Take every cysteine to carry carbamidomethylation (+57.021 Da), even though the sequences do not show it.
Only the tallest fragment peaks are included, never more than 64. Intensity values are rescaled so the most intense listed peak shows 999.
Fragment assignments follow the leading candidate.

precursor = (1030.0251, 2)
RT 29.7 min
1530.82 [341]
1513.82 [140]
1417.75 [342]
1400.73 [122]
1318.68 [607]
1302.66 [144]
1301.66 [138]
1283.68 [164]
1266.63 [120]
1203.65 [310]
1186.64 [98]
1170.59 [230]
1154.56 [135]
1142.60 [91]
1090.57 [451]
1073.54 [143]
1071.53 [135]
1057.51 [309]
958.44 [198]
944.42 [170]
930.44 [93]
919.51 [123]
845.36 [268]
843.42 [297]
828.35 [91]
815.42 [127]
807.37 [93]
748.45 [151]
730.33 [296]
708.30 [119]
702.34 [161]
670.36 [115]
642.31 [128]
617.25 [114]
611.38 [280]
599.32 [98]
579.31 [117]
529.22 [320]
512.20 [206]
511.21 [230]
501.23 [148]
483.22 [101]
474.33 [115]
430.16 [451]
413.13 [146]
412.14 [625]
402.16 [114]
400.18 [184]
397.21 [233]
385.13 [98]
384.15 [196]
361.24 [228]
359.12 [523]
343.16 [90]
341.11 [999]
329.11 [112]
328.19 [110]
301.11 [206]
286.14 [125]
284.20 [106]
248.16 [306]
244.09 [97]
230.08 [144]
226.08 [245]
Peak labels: 248.16 -> y2 +TK | 361.24 -> y3 +I | 474.33 -> y4 +I | 611.38 -> y5 +H | 748.45 -> y6 +H | 919.51 -> y8 +GN | 1090.57 -> y10 +GN | 1203.65 -> y11 +L | 1318.68 -> y12 +D | 1417.75 -> y13 +V | 1530.82 -> y14 +L | 244.09 -> b2 +EN | 359.12 -> b3 +D | 430.16 -> b4 +A | 529.22 -> b5 +V | 642.31 -> b6 +L | 1073.54 -> y10-NH3 | 1186.64 -> y11-NH3 | 1301.66 -> y12-NH3 | 1400.73 -> y13-NH3 | 226.08 -> b2-H2O | 341.11 -> b3-H2O | 412.14 -> b4-H2O | 413.13 -> b4-NH3 | 511.21 -> b5-H2O | 512.20 -> b5-NH3 | 402.16 -> a4 | 501.23 -> a5 | 230.08 -> int. ND | 284.20 -> int. AVL | 286.14 -> int. DAV | 301.11 -> int. NDA | 328.19 -> int. LVD | 400.18 -> int. NDAV | 1302.66 -> y12-NH3 13C
Potential peptides:
* ENDAVLVDLGNGNHHIITK | firm
Modifications: none
Calculated mass: 2058.0494 Da
Explained intensity: 67%
Backbone bonds with an ion: 14 of 18
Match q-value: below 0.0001
Protein match: Cystathionine beta-synthase (Fjoh_1927, A5FIK4)
Order taken from the database: E1-N2, G10-N11, G12-N13, T18-K19

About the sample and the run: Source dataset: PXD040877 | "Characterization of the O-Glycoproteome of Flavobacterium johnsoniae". The material is from Flavobacterium johnsoniae UW101. Recorded for this sample: strain: UW101; material: soluble fraction; extract: SDS-PAGE gel bands, trypsin digest. Digestion: trypsin. MS instrument: Orbitrap Fusion Lumos.